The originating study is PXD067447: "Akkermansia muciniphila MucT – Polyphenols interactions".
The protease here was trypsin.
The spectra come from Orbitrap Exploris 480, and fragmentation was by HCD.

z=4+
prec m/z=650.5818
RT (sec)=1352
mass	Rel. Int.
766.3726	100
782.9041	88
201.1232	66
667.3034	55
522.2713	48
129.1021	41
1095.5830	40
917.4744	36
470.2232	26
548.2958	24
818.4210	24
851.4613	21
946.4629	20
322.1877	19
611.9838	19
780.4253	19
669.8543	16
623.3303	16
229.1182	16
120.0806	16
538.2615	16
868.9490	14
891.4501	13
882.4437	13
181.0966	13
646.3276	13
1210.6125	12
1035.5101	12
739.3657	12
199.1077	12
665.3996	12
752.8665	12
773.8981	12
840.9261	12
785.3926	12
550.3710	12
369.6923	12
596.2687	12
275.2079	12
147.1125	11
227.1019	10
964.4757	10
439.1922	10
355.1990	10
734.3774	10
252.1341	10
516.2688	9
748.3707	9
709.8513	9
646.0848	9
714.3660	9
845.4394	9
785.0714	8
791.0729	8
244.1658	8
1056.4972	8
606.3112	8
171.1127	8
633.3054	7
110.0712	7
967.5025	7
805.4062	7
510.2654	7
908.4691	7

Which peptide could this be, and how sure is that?
DIETHAVPTAPEKDPFADDFKKK (prob. 0.99)

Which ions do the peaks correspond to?
147.1125 [y1] | 275.2079 [y2] | 550.3710 [y4] | 665.3996 [y5] | 780.4253 [y6] | 851.4613 [y7] | 1095.5830 [y9] | 548.2958 [y9++] | 1210.6125 [y10] | 669.8543 [y11++] | 734.3774 [y12++] | 782.9041 [y13++] | 522.2713 [y13+++] | 818.4210 [y14++] | 868.9490 [y15++] | 917.4744 [y16++] | 611.9838 [y16+++] | 714.3660 [y19+++] | 791.0729 [y21+++] | 229.1182 [b2] | 596.2687 [b5] | 667.3034 [b6] | 766.3726 [b7] | 964.4757 [b9] | 1035.5101 [b10] | 752.8665 [b14++] | 129.1021 [y1-H2O] | 773.8981 [y13-H2O++] | 908.4691 [y16-H2O++] | 946.4629 [b9-H2O] | 201.1232 [a2] | 646.0848 [prec-H2O++++] | 646.3276 [prec-NH3++++] | 171.1127 [internal-AV] | 181.0966 [internal-PT-H2O] | 199.1077 [internal-PT] | 227.1019 [internal-PE] | 355.1990 [internal-PEK] | 439.1922 [internal-ETHA] | 470.2232 [internal-PEKD] | 110.0712 [imm H] | 120.0806 [imm F]

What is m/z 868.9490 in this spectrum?
The peak at m/z 868.9490 is y15++: the last 15 residues (TAPEKDPFADDFKKK), charge 2+.